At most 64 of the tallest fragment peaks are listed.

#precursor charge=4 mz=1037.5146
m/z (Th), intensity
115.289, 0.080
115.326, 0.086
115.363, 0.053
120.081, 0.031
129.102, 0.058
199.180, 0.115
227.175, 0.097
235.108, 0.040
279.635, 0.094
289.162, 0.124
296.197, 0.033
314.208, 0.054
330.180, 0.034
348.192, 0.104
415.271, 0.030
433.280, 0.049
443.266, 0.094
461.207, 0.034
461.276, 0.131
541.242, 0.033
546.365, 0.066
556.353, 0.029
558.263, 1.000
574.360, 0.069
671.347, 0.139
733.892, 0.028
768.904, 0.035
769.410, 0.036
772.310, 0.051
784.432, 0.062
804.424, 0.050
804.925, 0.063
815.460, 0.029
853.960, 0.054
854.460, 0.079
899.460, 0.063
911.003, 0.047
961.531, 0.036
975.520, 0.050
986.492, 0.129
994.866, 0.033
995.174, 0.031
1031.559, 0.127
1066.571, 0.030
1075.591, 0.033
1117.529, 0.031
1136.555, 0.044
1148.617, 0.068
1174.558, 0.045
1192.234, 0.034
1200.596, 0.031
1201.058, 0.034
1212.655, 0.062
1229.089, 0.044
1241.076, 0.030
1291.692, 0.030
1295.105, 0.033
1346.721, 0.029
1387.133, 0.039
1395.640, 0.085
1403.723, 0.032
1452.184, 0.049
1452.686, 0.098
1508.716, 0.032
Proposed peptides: {"LLSFLPSNNTEEPPHKLNTPLDLSADEGMSDLIPGDNR": 0.90}
Modifications: none | Calculated mass: 4146.0216 Da | Precursor error: +1.9 ppm | Matched intensity: 59% | Cleavages seen: 13 of 37 | Organism: Akkermansia muciniphila | Residues the ladder does not order: P6-E27, G35-D36, N37-R38
Matched peaks: 558.263 y(5); 671.347 y(6); 461.276 b(4); 986.492 y(9); 289.162 y(2); 199.180 a(2); 348.192 LSF internal; 227.175 b(2); 443.266 b(4)-H2O; 279.635 y(5)++; 574.360 b(5); 546.365 a(5); 899.460 y(8); 784.432 y(7); 314.208 b(3); 433.280 a(4); 1174.558 y(11); 235.108 SF internal; 461.207 y(4); 330.180 LSF-H2O internal; 296.197 b(3)-H2O; 541.242 y(5)-NH3; 120.081 F immonium; 1117.529 y(10); 556.353 b(5)-H2O

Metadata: Material from Akkermansia muciniphila ATCC BAA-835 was analysed. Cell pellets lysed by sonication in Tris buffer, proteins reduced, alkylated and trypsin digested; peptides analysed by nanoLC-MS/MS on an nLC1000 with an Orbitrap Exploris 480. Recorded for this sample: strain: MucT (ATCC BAA-835); material: cells; medium: basal medium; treatment: vehicle control; time: 21 h. Proteolytic enzyme: trypsin. The measurements used Orbitrap Exploris 480 as the mass spectrometer and HCD for fragmentation.